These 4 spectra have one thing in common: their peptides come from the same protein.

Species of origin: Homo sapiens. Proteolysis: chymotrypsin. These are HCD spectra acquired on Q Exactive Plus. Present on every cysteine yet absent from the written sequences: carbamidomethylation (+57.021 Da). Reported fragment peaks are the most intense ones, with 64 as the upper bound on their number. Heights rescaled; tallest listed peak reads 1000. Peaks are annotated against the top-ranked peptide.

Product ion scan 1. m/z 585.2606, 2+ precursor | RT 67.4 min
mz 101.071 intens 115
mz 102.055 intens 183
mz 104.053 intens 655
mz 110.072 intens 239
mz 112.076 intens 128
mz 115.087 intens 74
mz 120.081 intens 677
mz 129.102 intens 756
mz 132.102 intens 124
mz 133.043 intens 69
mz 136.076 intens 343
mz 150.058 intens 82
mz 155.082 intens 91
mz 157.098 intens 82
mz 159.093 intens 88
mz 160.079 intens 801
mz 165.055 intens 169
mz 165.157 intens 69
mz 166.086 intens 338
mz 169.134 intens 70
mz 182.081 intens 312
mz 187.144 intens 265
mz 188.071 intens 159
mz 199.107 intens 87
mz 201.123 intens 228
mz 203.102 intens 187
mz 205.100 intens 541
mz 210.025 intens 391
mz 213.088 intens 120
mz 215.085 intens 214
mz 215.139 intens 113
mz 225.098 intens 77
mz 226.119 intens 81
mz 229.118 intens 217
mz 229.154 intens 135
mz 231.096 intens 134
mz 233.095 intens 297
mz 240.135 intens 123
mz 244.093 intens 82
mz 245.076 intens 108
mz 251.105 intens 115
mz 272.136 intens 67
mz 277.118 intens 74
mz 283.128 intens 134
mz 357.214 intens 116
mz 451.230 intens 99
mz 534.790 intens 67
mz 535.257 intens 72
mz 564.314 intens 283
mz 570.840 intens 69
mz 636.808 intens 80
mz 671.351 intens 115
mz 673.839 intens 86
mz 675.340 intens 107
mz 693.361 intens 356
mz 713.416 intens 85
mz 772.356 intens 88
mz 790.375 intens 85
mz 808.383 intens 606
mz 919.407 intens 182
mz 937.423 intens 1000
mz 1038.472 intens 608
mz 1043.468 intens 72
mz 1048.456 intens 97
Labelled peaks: E immonium (102.055), M immonium (104.053), F immonium (120.081), y1 (166.086), internal TE-28 (203.102), a2 (205.100), internal TE-18 (213.088), b2-18 (215.085), internal TE (231.096), b2 (233.095), internal ED (245.076), y2-18 (277.118), y3 (451.230), y4 (564.314), y5-18 (675.340), y5 (693.361), y6-18 (790.375), y6 (808.383), y7-18 (919.407), y7 (937.423), y8 (1038.472)
Possible identities:
1. MTEDELREF | 0.99

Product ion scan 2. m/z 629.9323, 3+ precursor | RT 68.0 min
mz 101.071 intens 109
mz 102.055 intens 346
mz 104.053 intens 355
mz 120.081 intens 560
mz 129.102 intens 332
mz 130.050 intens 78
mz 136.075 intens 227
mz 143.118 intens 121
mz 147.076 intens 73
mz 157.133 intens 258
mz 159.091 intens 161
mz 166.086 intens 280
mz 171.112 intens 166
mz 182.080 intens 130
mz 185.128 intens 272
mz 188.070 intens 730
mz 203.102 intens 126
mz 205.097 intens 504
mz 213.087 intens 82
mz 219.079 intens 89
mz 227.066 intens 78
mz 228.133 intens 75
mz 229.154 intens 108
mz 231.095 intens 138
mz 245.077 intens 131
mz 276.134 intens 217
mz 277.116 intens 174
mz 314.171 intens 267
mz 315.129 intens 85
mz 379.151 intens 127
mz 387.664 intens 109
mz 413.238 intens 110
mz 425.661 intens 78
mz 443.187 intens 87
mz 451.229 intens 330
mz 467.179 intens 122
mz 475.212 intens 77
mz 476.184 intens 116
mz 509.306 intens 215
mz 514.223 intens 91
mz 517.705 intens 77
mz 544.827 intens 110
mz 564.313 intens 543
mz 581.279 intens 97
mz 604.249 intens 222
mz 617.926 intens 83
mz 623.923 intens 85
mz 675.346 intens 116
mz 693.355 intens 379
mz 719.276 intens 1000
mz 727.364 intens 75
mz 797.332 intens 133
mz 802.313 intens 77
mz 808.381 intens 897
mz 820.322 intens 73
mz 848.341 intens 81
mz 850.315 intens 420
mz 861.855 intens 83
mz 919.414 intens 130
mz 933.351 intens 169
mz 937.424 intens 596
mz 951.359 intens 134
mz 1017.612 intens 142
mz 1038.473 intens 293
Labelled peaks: E immonium (102.055), M immonium (104.053), F immonium (120.081), y1 (166.086), internal TE-28 (203.102), internal TE-18 (213.087), internal ED-18 (227.066), internal TE (231.095), internal ED (245.077), y2-18 (277.116), b7^2+ (425.661), y3 (451.229), b8-18^2+ (467.179), b4 (475.212), b8^2+ (476.184), y4 (564.313), b5 (604.249), p-18^3+ (623.923), y5-18 (675.346), y5 (693.355), b6 (719.276), b13^2+ (797.332), y6 (808.381), b7 (850.315), b14^2+ (861.855), y7-18 (919.414), b8-18 (933.351), y7 (937.424), b8 (951.359), y8 (1038.473)
Possible identities:
1. GRCTEDMTEDELREF | 0.99

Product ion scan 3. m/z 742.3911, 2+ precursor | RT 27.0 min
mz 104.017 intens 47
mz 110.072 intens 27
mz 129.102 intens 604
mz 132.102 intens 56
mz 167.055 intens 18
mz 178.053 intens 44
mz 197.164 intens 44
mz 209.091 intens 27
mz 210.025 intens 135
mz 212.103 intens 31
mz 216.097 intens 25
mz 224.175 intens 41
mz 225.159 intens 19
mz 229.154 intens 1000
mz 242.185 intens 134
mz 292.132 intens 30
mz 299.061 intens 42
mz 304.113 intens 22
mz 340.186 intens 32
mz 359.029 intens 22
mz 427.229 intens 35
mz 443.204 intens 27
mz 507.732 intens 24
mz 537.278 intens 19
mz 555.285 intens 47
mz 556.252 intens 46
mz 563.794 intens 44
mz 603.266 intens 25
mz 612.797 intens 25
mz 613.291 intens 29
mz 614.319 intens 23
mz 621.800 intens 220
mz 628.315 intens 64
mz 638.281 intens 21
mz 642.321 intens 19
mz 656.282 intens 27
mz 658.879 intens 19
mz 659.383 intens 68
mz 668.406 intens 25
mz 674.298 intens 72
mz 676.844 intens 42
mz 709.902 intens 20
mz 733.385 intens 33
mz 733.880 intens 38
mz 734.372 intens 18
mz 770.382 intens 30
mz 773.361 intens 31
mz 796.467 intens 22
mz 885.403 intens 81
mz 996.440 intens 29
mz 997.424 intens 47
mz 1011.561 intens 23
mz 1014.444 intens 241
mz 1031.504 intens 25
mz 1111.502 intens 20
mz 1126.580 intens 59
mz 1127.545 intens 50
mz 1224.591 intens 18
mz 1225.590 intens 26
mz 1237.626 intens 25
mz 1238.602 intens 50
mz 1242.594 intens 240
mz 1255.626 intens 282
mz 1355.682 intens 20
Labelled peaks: y1 (132.102), internal PN (212.103), internal QS (216.097), b2-18 (224.175), b2-17 (225.159), y2 (229.154), b2 (242.185), y3-18 (340.186), internal PNSK (427.229), b10-17^2+ (555.285), b10^2+ (563.794), y11-18^2+ (612.797), y11-17^2+ (613.291), y11^2+ (621.800), b11^2+ (628.315), internal PNSKQS (642.321), b6 (668.406), b12^2+ (676.844), p-18^2+ (733.385), p-17^2+ (733.880), b7 (796.467), b9 (1011.561), y9 (1031.504), b10 (1126.580), y11-18 (1224.591), y11-18 13C (1225.590), b11-18 (1237.626), b11-17 (1238.602), y11 (1242.594), b11 (1255.626), y12 (1355.682)
Possible identities:
1. KLPNSKQSQDEPL | 0.99

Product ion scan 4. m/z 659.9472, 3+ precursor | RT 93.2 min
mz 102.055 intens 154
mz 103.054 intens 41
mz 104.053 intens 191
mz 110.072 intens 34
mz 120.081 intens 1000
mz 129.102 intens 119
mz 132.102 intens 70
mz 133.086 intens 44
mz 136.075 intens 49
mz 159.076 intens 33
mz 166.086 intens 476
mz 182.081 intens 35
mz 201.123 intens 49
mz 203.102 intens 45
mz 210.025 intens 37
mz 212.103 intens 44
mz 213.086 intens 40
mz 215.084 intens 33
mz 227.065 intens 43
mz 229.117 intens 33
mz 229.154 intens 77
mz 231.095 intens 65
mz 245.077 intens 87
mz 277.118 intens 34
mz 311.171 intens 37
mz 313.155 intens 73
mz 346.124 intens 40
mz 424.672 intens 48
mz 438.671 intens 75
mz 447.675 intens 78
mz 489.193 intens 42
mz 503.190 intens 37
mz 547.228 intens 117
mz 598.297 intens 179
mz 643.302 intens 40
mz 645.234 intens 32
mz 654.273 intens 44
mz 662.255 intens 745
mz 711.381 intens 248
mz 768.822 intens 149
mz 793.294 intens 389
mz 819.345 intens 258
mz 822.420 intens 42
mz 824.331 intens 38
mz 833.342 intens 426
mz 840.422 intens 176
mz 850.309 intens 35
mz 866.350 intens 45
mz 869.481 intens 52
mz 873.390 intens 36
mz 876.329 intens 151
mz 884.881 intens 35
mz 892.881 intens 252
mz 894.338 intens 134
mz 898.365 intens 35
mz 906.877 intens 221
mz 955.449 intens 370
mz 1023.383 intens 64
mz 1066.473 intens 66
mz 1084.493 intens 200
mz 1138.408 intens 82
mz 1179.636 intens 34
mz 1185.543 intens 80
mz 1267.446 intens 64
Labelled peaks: E immonium (102.055), M immonium (104.053), F immonium (120.081), y1 (166.086), internal TE-28 (203.102), internal TE-18 (213.086), internal ED-18 (227.065), internal TE (231.095), internal ED (245.077), internal EF (277.118), y2 (313.155), internal TED (346.124), b7-18^2+ (438.671), b7^2+ (447.675), b8-18^2+ (503.190), b4 (547.228), y4 (598.297), b5-17 (645.234), p-17^3+ (654.273), b5 (662.255), y5 (711.381), b12^2+ (768.822), b6 (793.294), b13-18^2+ (824.331), b13^2+ (833.342), y6 (840.422), a7 (866.350), b7-18 (876.329), b7 (894.338), b14-17^2+ (898.365), b14^2+ (906.877), y7 (955.449), b8 (1023.383), y8-18 (1066.473), y8 (1084.493), b9 (1138.408), y9 (1185.543), b10 (1267.446)
Possible identities:
1. RCTEDMTEDELREFF | 0.99

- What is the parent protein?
  TAR DNA-binding protein 43 (TARDBP, Q13148).

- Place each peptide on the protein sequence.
  KLPNSKQSQDEPL (176-188), GRCTEDMTEDELREF (196-210), RCTEDMTEDELREFF (197-211), MTEDELREF (202-210).

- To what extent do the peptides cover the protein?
  Coverage = 29/414 residues = 7%.